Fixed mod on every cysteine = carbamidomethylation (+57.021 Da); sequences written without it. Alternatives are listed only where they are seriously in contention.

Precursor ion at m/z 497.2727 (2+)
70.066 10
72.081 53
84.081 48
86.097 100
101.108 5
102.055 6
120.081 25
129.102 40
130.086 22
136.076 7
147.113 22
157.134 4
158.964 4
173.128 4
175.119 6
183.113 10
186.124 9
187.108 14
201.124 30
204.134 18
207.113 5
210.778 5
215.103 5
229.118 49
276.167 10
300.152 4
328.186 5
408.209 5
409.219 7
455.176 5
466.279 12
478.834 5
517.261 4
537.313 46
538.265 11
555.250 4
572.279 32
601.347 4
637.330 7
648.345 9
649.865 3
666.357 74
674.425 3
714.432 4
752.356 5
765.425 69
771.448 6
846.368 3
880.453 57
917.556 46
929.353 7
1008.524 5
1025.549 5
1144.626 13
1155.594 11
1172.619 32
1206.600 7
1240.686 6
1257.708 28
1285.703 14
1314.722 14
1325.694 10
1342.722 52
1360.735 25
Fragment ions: 147.113 = y1, 466.279 = y3, 537.313 = y4, 666.357 = y5, 765.425 = y6, 880.453 = y7, 229.118 = b2, 328.186 = b3, 129.102 = y1-H2O, 130.086 = y1-NH3, 648.345 = y5-H2O, 201.124 = a2, 187.108 = int(DV-CO), 215.103 = int(DV), 72.081 = immonium V, 84.081 = immonium K-NH3, 86.097 = immonium L/I, 101.108 = immonium K, 102.055 = immonium E, 136.076 = immonium Y
Top candidate: LDVEAYRK (99%)
Mods: none
Chemical formula: C44H72N12O14
Backbone bonds with an ion: 6 of 7
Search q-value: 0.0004
From protein: Large ribosomal subunit protein uL10 (rpl10p, A0A2K5AST1)
Taxon: Candidatus Nitrosocaldus
Measured neutral mass: 992.531 Da
Order not fixed by the main ion series: Y6-R7

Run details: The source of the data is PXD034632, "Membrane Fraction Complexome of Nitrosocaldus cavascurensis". Sample from Candidatus Nitrosocaldus cavascurensis. Sample details: material: cell membrane fraction; medium: freshwater medium with 1 mM ammonium chloride and 1 mM pyruvate; setting: bioreactor batch culture at 68 °C, pH 7.0; extract: n-dodecyl-beta-D-maltoside solubilized membrane proteins, blue-native PAGE gel bands. The proteins had been digested by trypsin. Tandem mass spectra were obtained on Q Exactive HF. These are deconvoluted peaks, so an ion of higher charge, the precursor included, can appear at its 1+ m/z.